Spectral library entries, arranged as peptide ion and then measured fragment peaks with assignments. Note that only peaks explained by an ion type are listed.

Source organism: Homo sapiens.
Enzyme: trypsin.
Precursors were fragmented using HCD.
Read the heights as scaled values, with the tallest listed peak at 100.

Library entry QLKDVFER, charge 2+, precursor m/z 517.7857
120.081	2	imm F
158.092	1	y1-NH3
175.119	18	y1
214.155	13	a2
224.140	17	b2-H2O
225.124	1	b2-NH3
242.150	2	b2
244.129	1	int. KD
287.134	2	y2-NH3
304.162	5	y2
352.236	3	b3-H2O
388.701	4	y6-NH3^2
397.214	11	y6^2
434.205	2	y3-NH3
451.231	19	y3
453.757	3	y7^2
467.262	4	b4-H2O
468.247	11	b4-NH3
508.781	83	p-H2O^2
509.277	100	p-NH3^2
550.299	31	y4
566.329	1	b5-H2O
567.314	4	b5-NH3
647.315	1	y5-H2O
648.302	2	y5-NH3
665.326	45	y5
714.387	1	b6-NH3
776.393	2	y6-NH3
793.421	43	y6
842.442	2	b7-H2O
843.430	1	b7-NH3
906.506	3	y7
Probability correct: 99%